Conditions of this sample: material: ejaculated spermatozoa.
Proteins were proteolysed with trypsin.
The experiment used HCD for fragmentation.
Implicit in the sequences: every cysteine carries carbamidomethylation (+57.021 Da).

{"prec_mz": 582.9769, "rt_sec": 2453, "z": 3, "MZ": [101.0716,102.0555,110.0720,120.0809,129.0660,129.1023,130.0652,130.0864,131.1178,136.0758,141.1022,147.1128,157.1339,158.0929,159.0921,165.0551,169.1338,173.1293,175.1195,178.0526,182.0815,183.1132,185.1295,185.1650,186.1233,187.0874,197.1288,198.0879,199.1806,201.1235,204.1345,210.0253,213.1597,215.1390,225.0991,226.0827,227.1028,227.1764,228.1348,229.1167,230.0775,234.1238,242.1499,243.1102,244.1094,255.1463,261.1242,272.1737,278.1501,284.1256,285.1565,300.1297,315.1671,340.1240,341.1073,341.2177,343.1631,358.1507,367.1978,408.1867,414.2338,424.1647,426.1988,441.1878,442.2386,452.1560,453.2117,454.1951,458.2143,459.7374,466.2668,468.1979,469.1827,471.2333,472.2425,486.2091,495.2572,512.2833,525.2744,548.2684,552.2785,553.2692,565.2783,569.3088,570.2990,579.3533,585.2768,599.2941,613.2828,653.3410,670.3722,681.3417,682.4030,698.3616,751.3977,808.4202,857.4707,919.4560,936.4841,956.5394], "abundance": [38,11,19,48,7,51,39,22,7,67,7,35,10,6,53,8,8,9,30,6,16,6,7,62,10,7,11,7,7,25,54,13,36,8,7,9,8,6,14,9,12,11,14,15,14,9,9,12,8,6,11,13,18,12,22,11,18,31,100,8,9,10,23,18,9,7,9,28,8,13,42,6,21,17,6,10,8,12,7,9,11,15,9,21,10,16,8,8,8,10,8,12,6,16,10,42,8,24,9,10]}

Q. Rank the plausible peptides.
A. IVQNGWIQGGDIVYGK - almost certain, 99%

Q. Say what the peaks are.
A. 367.1978 y3 | 136.0758 imm. Y | 185.1650 a2 | 204.1345 y2 | 159.0921 imm. W | 129.1023 y1-H2O | 808.4202 y8 | 466.2668 y4 | 101.0716 imm. Q | 213.1597 b2 | 147.1128 y1 | 358.1507 internal NGW | 919.4560 y9-NH3 | 130.0864 y1-NH3 | 343.1631 internal GGDI | 471.2333 internal NGWI | 698.3616 b6 | 579.3533 y5 | 243.1102 internal QGG | 300.1297 internal QNG | 459.7374 y9-H2O++ | 230.0775 internal GGD | 512.2833 b5 | 681.3417 b6-NH3 | 341.2177 b3 | 186.1233 y2-H2O | 486.2091 internal QNGW | 751.3977 y7 | 936.4841 y9 | 495.2572 b5-NH3 | 670.3722 a6

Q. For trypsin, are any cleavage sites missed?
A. It has none.

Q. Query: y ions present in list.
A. y1, y2, y3, y4, y5, y7, y8 and y9.